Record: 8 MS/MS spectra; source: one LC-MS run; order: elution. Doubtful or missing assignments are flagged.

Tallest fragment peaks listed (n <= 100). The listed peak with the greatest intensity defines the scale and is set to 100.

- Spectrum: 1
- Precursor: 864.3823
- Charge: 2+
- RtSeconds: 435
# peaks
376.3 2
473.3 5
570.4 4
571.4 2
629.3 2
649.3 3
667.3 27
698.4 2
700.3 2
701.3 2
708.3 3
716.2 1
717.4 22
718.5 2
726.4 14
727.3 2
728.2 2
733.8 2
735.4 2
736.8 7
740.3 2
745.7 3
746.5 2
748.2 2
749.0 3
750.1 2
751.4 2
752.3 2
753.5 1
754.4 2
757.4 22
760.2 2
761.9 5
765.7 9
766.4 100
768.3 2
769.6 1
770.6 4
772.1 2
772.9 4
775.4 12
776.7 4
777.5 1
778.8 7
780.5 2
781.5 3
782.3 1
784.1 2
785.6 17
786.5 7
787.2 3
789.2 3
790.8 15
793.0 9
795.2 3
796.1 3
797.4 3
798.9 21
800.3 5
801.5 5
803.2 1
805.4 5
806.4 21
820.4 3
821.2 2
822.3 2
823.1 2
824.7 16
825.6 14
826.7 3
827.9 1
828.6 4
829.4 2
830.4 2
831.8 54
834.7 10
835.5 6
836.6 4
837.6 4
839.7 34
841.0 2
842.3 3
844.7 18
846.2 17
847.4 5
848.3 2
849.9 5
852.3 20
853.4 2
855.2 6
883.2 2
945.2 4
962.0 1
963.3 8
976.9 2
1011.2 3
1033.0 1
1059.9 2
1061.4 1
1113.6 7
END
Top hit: (tmt)-SRS(ph)SS(ph)S(ph)PPPK(tmt) (prob. 0.25); or (tmt)-S(ph)RSSS(ph)S(ph)PPPK(tmt) (prob. 0.20); or (tmt)-SRSS(ph)S(ph)S(ph)PPPK(tmt) (prob. 0.10)
Positional isomers that this scan does not fully resolve.
Labelled peaks for the first candidate:
667.3 y4
963.3 b6-H3PO4
570.4 y3
571.4 y3 13C
629.3 b4-H3PO4

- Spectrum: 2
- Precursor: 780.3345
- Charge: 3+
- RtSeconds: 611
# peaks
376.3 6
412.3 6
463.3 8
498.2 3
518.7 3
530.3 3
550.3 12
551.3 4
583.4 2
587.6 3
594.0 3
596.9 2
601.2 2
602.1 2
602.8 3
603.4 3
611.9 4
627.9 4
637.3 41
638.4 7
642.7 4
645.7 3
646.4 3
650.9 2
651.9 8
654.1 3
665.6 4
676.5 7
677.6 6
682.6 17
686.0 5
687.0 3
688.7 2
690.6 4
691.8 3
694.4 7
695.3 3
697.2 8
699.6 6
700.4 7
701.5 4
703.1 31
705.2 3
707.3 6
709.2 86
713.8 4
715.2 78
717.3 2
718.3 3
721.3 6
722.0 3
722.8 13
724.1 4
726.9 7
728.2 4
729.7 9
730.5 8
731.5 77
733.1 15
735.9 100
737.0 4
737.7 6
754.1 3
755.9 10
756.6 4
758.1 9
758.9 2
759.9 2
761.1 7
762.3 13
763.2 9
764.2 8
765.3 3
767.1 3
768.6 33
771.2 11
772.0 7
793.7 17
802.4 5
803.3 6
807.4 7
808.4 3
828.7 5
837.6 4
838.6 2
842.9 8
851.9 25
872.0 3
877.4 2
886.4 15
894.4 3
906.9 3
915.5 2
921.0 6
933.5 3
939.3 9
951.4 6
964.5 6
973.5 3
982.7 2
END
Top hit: (tmt)-TS(ph)RDTS(ph)PS(ph)SGSAVSSSK(tmt) (prob. 0.25); or (tmt)-TS(ph)RDTS(ph)PSS(ph)GSAVSSSK(tmt) (prob. 0.15); or (tmt)-TSRDT(ph)S(ph)PS(ph)SGSAVSSSK(tmt) (prob. 0.05); or (tmt)-TS(ph)RDT(ph)S(ph)PSSGSAVSSSK(tmt) (prob. 0.05)
Positional isomers that this scan does not fully resolve.
Labelled peaks for the first candidate:
637.3 y4
851.9 b13^2
886.4 b14-H2O^2
550.3 y3
939.3 b6-H3PO4 or b15^2
651.9 y11^2
463.3 y2
807.4 y6
638.4 y4 13C
376.3 y1
551.3 y3 13C
498.2 b2
894.4 y7
808.4 y6 13C

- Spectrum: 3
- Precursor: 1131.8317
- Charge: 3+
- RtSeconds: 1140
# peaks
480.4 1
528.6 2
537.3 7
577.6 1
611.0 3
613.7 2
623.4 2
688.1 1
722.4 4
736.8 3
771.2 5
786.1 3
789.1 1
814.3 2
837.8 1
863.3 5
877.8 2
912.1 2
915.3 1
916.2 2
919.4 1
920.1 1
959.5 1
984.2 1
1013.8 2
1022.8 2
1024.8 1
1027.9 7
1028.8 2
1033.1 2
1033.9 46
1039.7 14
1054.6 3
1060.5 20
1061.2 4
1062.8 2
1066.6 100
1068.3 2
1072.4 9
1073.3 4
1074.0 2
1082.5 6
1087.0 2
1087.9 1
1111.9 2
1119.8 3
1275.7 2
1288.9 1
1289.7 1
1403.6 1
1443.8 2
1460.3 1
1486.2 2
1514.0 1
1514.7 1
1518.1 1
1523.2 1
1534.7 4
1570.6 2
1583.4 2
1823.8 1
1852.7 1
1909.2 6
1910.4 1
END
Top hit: (tmt)-ENQSEGK(tmt)GS(ph)DS(ph)DS(ph)EGDNPEK(tmt)K(tmt) (prob. 0.50); or (tmt)-ENQS(ph)EGK(tmt)GSDS(ph)DS(ph)EGDNPEK(tmt)K(tmt) (prob. 0.40)
Positional isomers that this scan does not fully resolve.
Labelled peaks for the first candidate:
537.3 y5^2
863.3 y11-H3PO4^2
722.4 y9-H3PO4^2
736.8 b10-H3PO4^2
1054.6 b15-H3PO4^2
786.1 b10^2
1570.6 b10

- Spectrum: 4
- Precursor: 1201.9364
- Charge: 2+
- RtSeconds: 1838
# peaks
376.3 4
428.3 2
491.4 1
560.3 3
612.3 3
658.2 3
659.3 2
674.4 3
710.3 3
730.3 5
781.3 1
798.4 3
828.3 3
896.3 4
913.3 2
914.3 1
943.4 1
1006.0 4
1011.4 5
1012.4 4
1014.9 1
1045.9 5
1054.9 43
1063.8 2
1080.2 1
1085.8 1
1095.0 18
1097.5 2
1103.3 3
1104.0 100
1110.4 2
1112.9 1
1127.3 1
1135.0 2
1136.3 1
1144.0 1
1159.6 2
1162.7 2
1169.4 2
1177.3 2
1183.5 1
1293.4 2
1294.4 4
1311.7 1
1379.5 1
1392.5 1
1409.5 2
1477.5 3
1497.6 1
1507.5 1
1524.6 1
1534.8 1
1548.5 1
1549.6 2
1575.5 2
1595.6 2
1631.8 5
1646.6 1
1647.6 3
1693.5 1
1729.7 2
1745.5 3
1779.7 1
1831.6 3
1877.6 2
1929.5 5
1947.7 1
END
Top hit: (tmt)-VVS(ph)DADDS(ph)DS(ph)DAVS(ph)DK(tmt) (prob. 0.98)
Labelled peaks:
1011.4 b7
730.3 y5-H3PO4
1929.5 b15-H3PO4
1294.4 y9-H3PO4
376.3 y1
896.3 b6
1012.4 y7-H3PO4
560.3 y3-H3PO4
1477.5 b11-H3PO4
798.4 b6-H3PO4
1745.5 b13
1647.6 b13-H3PO4
658.2 y3
828.3 y5
710.3 b4
612.3 b4-H3PO4
1575.5 b11
1409.5 y10-H3PO4
1595.6 y12-H3PO4
428.3 b2
913.3 b7-H3PO4
1293.4 b9
1110.4 y7
1877.6 y14-H3PO4
781.3 b5
1548.5 b12-H3PO4
914.3 b7-H3PO4 13C
943.4 y6
1524.6 y11-H3PO4

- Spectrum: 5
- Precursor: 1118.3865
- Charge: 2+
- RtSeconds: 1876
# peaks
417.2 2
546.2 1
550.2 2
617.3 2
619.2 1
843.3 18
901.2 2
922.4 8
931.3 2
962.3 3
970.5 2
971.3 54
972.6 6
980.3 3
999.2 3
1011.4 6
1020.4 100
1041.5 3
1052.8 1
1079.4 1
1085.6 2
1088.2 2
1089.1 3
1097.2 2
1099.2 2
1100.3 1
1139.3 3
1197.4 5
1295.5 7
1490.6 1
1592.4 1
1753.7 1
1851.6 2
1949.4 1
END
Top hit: (tmt)-GPPS(ph)S(ph)S(ph)DS(ph)EPEAELER (prob. 0.95)
Labelled peaks:
843.3 y7
1041.5 y9-H3PO4
1139.3 y9
999.2 b7-H3PO4
1097.2 b7
1851.6 y15-H3PO4
417.2 y3
550.2 b4-H3PO4
617.3 y5
546.2 y4
1592.4 b12-H3PO4
1490.6 y12-H3PO4

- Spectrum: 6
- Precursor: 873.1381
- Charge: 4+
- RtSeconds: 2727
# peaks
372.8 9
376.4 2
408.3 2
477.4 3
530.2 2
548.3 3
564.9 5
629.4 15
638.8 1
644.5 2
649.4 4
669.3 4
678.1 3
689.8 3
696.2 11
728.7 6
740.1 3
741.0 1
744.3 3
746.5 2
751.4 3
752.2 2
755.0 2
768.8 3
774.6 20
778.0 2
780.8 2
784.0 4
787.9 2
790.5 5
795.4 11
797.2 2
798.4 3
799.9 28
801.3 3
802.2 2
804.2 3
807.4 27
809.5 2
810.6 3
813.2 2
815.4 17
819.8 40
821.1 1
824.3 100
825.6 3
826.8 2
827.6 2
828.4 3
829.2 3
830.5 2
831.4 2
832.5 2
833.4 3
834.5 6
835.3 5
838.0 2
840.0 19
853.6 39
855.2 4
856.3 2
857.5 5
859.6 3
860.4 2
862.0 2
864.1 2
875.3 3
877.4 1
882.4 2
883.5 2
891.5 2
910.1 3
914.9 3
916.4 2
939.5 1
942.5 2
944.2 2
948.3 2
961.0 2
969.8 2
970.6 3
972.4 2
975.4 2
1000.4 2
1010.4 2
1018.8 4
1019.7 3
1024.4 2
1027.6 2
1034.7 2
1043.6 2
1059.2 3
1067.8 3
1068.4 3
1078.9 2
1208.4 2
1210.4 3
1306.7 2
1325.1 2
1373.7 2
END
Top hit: (tmt)-RGEGDAPFS(ph)EPGTTSTQRPS(ph)S(ph)PETATK(tmt) (prob. 0.75); or (tmt)-RGEGDAPFS(ph)EPGTTSTQRPSS(ph)PET(ph)ATK(tmt) (prob. 0.05)
Positional isomers that this scan does not fully resolve.
Labelled peaks for the first candidate:
807.4 b14-H3PO4^2
840.0 b21-H3PO4^3
815.4 b6
629.4 b10-H3PO4^2 or b4
696.2 b18-H3PO4^3
372.8 b5^2
564.9 b9-H3PO4^2
857.5 y6-H2O
649.4 y4
744.3 b5
477.4 y2
548.3 y3
1043.6 b18-H3PO4^2

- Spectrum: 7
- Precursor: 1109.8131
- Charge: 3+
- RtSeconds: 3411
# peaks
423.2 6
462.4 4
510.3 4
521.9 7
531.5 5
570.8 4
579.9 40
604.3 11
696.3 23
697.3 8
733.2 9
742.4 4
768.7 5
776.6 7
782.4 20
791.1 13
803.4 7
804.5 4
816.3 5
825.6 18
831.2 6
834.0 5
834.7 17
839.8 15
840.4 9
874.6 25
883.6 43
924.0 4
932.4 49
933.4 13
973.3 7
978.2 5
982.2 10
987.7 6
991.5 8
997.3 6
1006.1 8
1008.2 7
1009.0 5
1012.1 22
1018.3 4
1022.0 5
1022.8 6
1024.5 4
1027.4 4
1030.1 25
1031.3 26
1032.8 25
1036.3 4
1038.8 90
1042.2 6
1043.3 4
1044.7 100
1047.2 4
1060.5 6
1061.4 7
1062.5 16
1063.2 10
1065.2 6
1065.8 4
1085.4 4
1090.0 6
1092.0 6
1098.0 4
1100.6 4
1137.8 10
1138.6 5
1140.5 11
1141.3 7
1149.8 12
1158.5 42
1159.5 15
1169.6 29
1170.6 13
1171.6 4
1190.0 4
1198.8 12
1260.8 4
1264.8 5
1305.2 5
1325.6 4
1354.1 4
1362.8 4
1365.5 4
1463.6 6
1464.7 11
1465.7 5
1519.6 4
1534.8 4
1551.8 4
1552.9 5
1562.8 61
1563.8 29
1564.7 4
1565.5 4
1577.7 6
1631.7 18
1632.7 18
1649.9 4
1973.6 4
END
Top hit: unknown

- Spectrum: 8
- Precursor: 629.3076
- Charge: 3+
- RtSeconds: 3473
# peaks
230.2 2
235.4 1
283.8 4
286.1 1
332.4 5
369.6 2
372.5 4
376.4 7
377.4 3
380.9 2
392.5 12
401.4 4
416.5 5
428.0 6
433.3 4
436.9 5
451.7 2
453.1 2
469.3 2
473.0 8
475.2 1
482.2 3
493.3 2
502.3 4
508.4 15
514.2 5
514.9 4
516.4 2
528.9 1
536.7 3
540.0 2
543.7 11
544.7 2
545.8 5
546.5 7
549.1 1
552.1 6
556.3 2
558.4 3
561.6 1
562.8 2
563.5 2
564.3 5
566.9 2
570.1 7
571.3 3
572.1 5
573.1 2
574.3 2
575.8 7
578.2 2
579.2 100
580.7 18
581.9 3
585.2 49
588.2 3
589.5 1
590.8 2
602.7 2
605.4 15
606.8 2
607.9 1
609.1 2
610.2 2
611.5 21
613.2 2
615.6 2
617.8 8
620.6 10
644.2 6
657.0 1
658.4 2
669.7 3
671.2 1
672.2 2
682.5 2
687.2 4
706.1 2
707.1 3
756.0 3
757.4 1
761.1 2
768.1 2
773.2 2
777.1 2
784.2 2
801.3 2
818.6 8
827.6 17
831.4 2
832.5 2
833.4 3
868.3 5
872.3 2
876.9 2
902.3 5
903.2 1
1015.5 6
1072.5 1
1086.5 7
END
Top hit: (tmt)-AAPPPPALT(ph)PDSQTVD (prob. 0.65)
Labelled peaks:
585.2 b15^3
827.6 b14^2
620.6 b11-H3PO4^2
818.6 b14-H2O^2

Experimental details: The sample under study is from Homo sapiens. Experimental condition: strain: HEK293T; material: cells; extract: phosphopeptide enrichment (Fe-NTA); fraction: 3. Protease: trypsin. Fragmentation was carried out by CID, with Orbitrap Fusion Lumos as the instrument. The fragment scans are low resolution (about ±0.5 m/z).